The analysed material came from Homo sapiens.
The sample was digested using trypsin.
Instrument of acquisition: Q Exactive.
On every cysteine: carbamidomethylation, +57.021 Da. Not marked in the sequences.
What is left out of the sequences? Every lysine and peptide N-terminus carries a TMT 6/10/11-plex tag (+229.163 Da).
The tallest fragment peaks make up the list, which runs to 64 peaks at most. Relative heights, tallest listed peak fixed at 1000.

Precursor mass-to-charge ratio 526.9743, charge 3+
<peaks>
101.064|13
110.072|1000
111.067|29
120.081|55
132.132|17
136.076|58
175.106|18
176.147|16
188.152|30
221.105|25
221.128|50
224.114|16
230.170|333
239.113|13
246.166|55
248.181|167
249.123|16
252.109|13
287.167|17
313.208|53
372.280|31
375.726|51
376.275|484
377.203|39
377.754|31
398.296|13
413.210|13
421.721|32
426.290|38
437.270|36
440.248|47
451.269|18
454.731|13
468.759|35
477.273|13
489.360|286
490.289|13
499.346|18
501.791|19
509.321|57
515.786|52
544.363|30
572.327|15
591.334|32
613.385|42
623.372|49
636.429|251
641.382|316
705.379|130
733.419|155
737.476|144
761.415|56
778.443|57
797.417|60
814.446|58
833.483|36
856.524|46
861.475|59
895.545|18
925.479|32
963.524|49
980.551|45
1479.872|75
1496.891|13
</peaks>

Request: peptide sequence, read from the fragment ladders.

At charge 3+, a precursor m/z of 526.9743 gives a neutral mass of 1577.901 Da.

y-ion ladder, read starting at the C-terminus, from H2O plus a proton (19.018):
y1 376.275: +357.257 = K(+229.16)
y2 489.360: +113.085 = L/I
y3 636.429: +147.069 = F
y4 737.476: +101.047 = T
Going from the last y ion to the whole peptide (MH+): 841.43 = a gap that this step does not resolve

b series (read from the N-terminus; start 1.007, a proton):
b1 377.203: +376.196 = M(+15.99) with the terminal +229.16
b2 490.289: +113.086 = L/I
b3 591.334: +101.045 = T
b4 705.379: +114.045 = N

Between the cleavages of b 705.379 and y 737.476, by the precursor mass: 137.06 = H

The peptide in the match is M[+15.9949]LTNHTFIK, at 1577.901 Da by calculation. The mass differences alone cannot distinguish L from I.

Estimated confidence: 99%
Fragment matches: 110.072: immonium H, 120.081: immonium F, 221.105: internal HT-H2O, 221.128: internal TF-CO, 224.114: internal NH-CO, 230.170: tag ion, 239.113: internal HT, 249.123: internal TF, 252.109: internal NH, 376.275: y1, 377.203: b1, 413.210: b5-NH3^2, 421.721: b5^2, 426.290: b2-CH4SO, 489.360: y2, 490.289: b2, 591.334: b3, 636.429: y3, 641.382: b4-CH4SO, 705.379: b4, 737.476: y4, 778.443: b5-CH4SO, 856.524: y5-H2O, 925.479: b6-H2O